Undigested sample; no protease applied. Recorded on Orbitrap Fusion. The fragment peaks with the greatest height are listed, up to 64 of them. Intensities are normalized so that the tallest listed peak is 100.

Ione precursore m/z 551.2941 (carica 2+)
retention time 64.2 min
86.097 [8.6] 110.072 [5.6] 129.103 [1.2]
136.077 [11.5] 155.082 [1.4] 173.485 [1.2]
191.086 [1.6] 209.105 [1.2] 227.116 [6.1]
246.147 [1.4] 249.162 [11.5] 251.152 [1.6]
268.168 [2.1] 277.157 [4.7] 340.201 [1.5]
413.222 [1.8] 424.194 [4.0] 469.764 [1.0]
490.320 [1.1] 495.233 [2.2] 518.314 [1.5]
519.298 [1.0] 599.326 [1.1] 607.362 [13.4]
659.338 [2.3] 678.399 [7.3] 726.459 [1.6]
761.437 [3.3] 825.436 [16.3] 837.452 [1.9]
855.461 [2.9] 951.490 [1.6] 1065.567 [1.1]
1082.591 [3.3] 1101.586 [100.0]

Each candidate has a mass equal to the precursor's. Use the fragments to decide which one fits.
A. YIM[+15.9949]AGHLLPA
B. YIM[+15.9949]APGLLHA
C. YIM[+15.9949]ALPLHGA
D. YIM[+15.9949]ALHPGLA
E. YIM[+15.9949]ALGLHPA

B, namely YIM[+15.9949]APGLLHA. Matches (b and y ions) = 8 for A, 10 for B, 8 for C, 8 for D and 8 for E.

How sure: high
Fragment matches:
| m/z | ion |
|---|---|
| 227.12 | y2+ |
| 340.20 | y3+ |
| 607.36 | y6+ |
| 678.40 | y7+ |
| 825.44 | y8+ |
| 413.22 | y8++ |
| 469.76 | y9++ |
| 277.16 | b2+ |
| 424.19 | b3+ |
| 495.23 | b4+ |
| 209.11 | y2-H2O+ |
| 761.44 | y8-CH4SO+ |
| 249.16 | a2+ |
| 519.30 | prec-CH4SO++ |
| 1101.59 | prec+ |
| 155.08 | int(PG) |
| 251.15 | int(LH) |
| 268.17 | int(PGL) |
| 518.31 | int(PGLLH) |
| 86.10 | immonium L/I |
| 110.07 | immonium H |
| 136.08 | immonium Y |